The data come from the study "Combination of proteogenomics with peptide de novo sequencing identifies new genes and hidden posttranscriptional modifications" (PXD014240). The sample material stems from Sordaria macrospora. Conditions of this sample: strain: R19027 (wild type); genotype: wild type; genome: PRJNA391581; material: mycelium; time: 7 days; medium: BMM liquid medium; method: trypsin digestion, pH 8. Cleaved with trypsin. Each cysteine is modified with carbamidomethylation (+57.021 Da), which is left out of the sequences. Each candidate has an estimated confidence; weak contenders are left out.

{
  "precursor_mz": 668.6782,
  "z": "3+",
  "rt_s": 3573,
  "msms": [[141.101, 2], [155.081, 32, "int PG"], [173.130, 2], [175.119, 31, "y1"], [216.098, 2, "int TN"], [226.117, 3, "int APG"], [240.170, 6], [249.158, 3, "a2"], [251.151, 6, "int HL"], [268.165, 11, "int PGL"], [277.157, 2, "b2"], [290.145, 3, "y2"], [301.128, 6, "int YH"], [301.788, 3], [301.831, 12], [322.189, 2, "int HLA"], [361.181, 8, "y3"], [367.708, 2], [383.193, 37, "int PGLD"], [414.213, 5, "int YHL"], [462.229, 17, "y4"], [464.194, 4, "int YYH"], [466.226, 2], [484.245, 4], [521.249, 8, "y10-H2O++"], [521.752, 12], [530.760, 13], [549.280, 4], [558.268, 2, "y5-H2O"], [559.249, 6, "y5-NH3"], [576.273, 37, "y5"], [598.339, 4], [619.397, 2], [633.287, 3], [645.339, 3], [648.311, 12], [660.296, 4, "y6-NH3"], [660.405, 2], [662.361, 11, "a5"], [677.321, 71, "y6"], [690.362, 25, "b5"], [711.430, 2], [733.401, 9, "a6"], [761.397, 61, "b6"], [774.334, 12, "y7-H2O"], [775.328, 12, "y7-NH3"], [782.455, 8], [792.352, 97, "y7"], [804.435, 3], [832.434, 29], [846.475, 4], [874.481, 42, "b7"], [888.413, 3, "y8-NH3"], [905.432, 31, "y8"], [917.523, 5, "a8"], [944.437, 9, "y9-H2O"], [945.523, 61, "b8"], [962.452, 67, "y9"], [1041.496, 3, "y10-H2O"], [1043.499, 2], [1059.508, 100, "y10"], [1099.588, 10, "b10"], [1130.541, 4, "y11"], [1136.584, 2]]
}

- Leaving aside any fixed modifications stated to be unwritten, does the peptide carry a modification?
  No, none.

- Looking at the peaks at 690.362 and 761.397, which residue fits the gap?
  The difference is 71.035, which corresponds to alanine (A), residue mass 71.037.

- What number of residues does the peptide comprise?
  18 amino acid residues.

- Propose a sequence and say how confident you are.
  LYYHLALAPGLDTNTADR 0.99

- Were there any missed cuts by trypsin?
  Zero.